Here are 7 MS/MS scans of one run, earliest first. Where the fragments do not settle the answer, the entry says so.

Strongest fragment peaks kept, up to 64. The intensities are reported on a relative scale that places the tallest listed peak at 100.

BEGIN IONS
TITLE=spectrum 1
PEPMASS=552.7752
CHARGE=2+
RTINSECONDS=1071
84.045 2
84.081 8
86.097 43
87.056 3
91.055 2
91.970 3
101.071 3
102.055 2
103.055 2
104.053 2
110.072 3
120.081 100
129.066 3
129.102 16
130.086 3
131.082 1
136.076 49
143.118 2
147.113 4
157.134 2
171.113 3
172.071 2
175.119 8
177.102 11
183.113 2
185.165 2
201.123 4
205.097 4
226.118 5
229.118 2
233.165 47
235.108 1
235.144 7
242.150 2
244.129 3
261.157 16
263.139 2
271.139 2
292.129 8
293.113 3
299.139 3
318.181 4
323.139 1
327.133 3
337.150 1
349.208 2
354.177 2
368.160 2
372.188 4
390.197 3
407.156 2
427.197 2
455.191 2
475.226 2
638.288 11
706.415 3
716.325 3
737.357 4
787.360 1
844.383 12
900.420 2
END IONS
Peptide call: FLGAYYENK
How sure: favoured, 75%
Precursor neutral mass: 1103.536 Da
Labelled peaks: 120.081 = imm. F; 136.076 = imm. Y; 233.165 = a2; 86.097 = imm. L/I; 129.102 = y1-18; 261.157 = b2; 844.383 = b7; 84.081 = imm. K-17; 292.129 = internal GAY; 318.181 = b3; 372.188 = y3-18; 147.113 = y1; 101.071 = internal GA-28; 244.129 = y2-17; 87.056 = imm. N; 390.197 = y3; 171.113 = internal LG; 293.113 = internal YE; 327.133 = internal YY; 130.086 = y1-17; 299.139 = internal YY-28; 129.066 = internal GA; 716.325 = y5; 84.045 = imm. E-18; 143.118 = internal LG-28; 102.055 = imm. E; 407.156 = internal YEN; 455.191 = internal GAYY; 242.150 = internal LGA; 787.360 = y6; 235.108 = internal AY

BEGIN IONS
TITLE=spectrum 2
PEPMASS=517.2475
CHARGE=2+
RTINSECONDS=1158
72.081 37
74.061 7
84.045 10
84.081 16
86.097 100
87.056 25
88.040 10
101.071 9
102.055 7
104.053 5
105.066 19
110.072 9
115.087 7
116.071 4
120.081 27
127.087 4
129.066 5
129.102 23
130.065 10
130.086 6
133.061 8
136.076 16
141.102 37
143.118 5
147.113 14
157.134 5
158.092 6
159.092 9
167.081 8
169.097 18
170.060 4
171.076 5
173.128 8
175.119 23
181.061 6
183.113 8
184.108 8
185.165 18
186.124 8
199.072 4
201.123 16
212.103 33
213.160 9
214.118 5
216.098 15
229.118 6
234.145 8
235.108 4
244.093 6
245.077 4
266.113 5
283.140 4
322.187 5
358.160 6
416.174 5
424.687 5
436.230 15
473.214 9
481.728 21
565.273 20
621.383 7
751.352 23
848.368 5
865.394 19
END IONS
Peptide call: APNWENFR
How sure: secure, 98%
Modifications: none | Precursor error: +2.6 ppm | Precursor neutral mass: 1032.480 Da
Labelled peaks: 141.102 = a2; 120.081 = imm. F; 87.056 = imm. N; 751.352 = y5; 175.119 = y1; 481.728 = y7^2; 565.273 = y4; 865.394 = y6; 169.097 = b2; 436.230 = y3; 84.045 = imm. E-18; 159.092 = imm. W; 473.214 = y7-17^2; 102.055 = imm. E; 158.092 = y1-17; 266.113 = b3-17; 424.687 = y6-17^2; 848.368 = y6-17; 322.187 = y2; 283.140 = b3

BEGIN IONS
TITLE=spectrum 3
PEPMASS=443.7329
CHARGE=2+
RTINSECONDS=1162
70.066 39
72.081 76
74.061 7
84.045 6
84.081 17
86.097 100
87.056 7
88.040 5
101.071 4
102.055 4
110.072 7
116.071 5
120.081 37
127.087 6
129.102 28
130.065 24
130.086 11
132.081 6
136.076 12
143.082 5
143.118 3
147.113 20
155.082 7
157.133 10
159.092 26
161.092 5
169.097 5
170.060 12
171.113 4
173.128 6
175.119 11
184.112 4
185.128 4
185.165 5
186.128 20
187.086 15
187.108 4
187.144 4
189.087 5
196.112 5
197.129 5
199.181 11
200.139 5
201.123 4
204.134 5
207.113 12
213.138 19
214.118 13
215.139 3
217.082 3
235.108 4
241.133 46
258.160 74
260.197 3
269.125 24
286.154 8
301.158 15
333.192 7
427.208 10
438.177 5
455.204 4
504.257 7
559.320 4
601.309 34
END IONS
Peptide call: WVPGNWK
How sure: uncertain, 40%
Precursor neutral mass: 885.451 Da
Labelled peaks: 72.081 = imm. V; 258.160 = a2; 70.066 = imm. P; 601.309 = y5; 129.102 = y1-18; 159.092 = imm. W; 269.125 = internal PGN; 147.113 = y1; 84.081 = imm. K-17; 301.158 = y5^2; 130.086 = y1-17; 286.154 = b2; 87.056 = imm. N; 504.257 = y4; 333.192 = y2; 455.204 = internal PGNW

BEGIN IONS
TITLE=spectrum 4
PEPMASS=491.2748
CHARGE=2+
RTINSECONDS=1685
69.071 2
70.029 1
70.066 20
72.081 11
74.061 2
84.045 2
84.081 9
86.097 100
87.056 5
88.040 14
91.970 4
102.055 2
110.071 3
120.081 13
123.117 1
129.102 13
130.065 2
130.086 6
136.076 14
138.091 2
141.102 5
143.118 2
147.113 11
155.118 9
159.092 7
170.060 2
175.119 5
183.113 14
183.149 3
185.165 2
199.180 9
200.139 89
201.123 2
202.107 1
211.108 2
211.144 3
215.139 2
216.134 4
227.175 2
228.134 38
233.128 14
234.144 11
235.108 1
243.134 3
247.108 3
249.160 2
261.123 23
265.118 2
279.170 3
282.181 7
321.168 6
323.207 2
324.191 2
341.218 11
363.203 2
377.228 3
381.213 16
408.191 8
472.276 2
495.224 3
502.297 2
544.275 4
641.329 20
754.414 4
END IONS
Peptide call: NLIPYFSK
How sure: probable, 90%
Modifications: none | Precursor error: +2.0 ppm | Precursor neutral mass: 980.535 Da
Labelled peaks: 86.097 = imm. L/I; 200.139 = a2; 228.134 = b2; 261.123 = internal PY; 70.066 = imm. P; 641.329 = y5; 381.213 = y3; 233.128 = internal PY-28; 136.076 = imm. Y; 120.081 = imm. F; 129.102 = y1-18; 341.218 = b3; 147.113 = y1; 234.144 = y2; 199.180 = internal LI-28; 84.081 = imm. K-17; 408.191 = internal PYF; 130.086 = y1-17; 321.168 = y5^2; 87.056 = a1; 754.414 = y6; 544.275 = y4; 216.134 = y2-18; 211.144 = internal IP; 183.149 = internal IP-28; 495.224 = internal PYFS; 324.191 = b3-17; 323.207 = b3-18; 211.108 = b2-17; 227.175 = internal LI; 363.203 = y3-18; 235.108 = internal FS

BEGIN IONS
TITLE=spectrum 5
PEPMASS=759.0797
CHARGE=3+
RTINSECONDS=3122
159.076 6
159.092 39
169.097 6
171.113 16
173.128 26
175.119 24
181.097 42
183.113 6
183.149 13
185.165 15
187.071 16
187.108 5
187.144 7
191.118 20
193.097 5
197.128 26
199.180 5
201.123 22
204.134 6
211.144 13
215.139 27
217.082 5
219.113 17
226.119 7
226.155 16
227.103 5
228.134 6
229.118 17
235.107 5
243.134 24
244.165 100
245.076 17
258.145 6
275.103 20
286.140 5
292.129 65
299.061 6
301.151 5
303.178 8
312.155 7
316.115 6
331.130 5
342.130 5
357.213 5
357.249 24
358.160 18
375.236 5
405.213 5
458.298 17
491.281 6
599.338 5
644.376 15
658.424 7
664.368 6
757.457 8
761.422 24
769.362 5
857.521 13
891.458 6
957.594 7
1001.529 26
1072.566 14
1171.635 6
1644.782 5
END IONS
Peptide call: YQIDKLELTVADELWTLPK
How sure: secure, 99%
Modifications: none | Precursor error: +1.1 ppm | Precursor neutral mass: 2274.217 Da
Labelled peaks: 244.165 = y2; 292.129 = b2; 159.092 = imm. W; 1001.529 = y8; 761.422 = b6; 357.249 = y3; 275.103 = b2-17; 358.160 = internal DEL; 458.298 = y4; 226.155 = y2-18; 644.376 = y5; 1072.566 = y9; 757.457 = y6; 316.115 = internal ADE; 1171.635 = y10; 357.213 = internal IDK; 405.213 = b3; 286.140 = internal VAD

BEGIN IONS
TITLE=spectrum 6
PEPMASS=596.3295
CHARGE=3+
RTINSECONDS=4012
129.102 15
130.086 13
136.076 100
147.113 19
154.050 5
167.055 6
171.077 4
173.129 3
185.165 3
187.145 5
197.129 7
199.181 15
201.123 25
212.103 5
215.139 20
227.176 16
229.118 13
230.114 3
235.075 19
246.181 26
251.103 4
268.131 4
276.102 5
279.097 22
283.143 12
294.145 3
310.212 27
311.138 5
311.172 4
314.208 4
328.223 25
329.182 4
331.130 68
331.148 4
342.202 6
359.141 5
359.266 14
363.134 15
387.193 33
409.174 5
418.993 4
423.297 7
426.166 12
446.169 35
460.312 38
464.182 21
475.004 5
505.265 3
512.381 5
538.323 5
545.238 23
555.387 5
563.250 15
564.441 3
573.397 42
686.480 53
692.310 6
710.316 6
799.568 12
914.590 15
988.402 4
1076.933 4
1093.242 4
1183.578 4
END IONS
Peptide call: unidentified
Precursor neutral mass: 1785.967 Da

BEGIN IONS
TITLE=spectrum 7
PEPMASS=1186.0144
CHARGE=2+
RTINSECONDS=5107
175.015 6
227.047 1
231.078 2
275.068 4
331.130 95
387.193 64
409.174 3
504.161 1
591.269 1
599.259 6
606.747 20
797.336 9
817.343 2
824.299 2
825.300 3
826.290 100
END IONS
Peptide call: unidentified
Precursor neutral mass: 2370.014 Da

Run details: Digested with trypsin. Fragmentation: HCD; instrument: Q Exactive.